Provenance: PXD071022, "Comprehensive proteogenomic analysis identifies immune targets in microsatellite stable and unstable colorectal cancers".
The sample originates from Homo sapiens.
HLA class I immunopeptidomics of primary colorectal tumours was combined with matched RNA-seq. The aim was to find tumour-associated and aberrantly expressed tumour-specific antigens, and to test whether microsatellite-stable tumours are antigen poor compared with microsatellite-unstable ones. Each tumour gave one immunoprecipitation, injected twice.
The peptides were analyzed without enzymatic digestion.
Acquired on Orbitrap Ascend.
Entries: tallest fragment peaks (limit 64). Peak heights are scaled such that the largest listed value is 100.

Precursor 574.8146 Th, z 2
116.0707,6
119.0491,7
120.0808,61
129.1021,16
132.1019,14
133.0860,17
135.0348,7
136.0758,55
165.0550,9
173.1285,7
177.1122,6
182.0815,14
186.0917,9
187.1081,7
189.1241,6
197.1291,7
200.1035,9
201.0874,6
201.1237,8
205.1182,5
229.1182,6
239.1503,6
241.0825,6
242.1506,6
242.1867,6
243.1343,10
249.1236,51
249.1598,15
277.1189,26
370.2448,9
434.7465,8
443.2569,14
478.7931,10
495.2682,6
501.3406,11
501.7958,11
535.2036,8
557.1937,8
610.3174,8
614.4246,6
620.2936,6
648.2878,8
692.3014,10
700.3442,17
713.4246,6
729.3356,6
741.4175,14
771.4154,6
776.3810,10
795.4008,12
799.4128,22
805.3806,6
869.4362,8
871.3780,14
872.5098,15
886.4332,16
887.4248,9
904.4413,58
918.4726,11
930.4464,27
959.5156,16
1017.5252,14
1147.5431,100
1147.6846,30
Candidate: FEEELKQII (very high)
Monoisotopic mass: 1147.6125 Da
Mass error: +1.9 ppm
Share of listed intensity explained: 33%
Backbone bonds with an ion: 6 of 8
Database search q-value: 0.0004
Protein: ATP-dependent RNA helicase DDX18 (DDX18, Q9NVP1)
Location: 343-351
Organism: Homo sapiens
Measured neutral mass: 1147.615 Da
Order taken from the database: F1-E2
Fragment matches:
116.0707,6 ?
119.0491,7 ?
120.0808,61 F immonium
129.1021,16 ?
132.1019,14 y1+
133.0860,17 ?
135.0348,7 ?
136.0758,55 ?
165.0550,9 ?
173.1285,7 ?
177.1122,6 ?
182.0815,14 ?
186.0917,9 ?
187.1081,7 ?
189.1241,6 ?
197.1291,7 ?
200.1035,9 ?
201.0874,6 ?
201.1237,8 ?
205.1182,5 ?
229.1182,6 ?
239.1503,6 ?
241.0825,6 ?
242.1506,6 ?
242.1867,6 ?
243.1343,10 ?
249.1236,51 a2+
249.1598,15 ?
277.1189,26 b2+
370.2448,9 int. LKQ
434.7465,8 ?
443.2569,14 ?
478.7931,10 ?
495.2682,6 ?
501.3406,11 y4+
501.7958,11 ?
535.2036,8 b4+
557.1937,8 ?
610.3174,8 ?
614.4246,6 y5+
620.2936,6 a5+
648.2878,8 b5+
692.3014,10 ?
700.3442,17 ?
713.4246,6 ?
729.3356,6 ?
741.4175,14 ?
771.4154,6 ?
776.3810,10 b6+
795.4008,12 ?
799.4128,22 ?
805.3806,6 ?
869.4362,8 ?
871.3780,14 ?
872.5098,15 y7+
886.4332,16 b7-H2O+
887.4248,9 ?
904.4413,58 b7+
918.4726,11 ?
930.4464,27 ?
959.5156,16 ?
1017.5252,14 b8+
1147.5431,100 ?
1147.6846,30 ?